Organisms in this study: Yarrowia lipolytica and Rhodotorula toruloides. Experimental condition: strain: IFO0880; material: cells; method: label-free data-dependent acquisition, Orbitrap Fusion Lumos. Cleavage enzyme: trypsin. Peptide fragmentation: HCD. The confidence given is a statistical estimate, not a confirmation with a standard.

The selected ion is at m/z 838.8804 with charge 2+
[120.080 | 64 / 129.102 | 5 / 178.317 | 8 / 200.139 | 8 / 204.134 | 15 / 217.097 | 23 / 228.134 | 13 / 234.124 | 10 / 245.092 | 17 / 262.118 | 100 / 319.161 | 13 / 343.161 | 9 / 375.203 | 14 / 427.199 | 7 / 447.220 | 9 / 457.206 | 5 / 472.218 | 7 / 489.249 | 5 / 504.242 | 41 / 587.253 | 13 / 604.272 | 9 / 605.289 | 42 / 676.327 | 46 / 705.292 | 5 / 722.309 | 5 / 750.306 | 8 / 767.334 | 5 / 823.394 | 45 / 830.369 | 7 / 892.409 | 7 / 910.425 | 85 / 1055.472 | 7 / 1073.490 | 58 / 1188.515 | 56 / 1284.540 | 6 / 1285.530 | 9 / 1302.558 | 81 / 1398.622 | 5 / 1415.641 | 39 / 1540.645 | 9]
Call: FNLNDYSFATGQDGK
Match confidence: 99%
Mods: none
Elemental formula: C74H105N19O26
Calculated mass: 1675.7478 Da
Intensity explained: 92%
Backbone bonds with an ion: 12 of 14
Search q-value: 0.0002
Stretches of unproven order: F1-N2, G14-K15
Explained peaks: {"262.118": "b2", "910.425": "y9", "1302.558": "y12", "120.080": "imm F", "1073.490": "y10", "1188.515": "y11", "676.327": "y7", "823.394": "y8", "605.289": "y6", "504.242": "y5", "1415.641": "y13", "245.092": "b2-NH3", "204.134": "y2", "375.203": "b3", "228.134": "int(NL)", "319.161": "y3", "234.124": "a2", "1285.530": "y12-NH3", "343.161": "int(LND)", "447.220": "y4", "604.272": "b5", "200.139": "int(NL-CO)", "750.306": "b6-NH3", "892.409": "y9-H2O", "472.218": "b4-NH3", "1055.472": "y10-H2O", "830.369": "prec-NH3++", "1284.540": "y12-H2O", "457.206": "int(NLND)", "767.334": "b6", "489.249": "b4", "1398.622": "y13-NH3", "129.102": "y1-H2O"}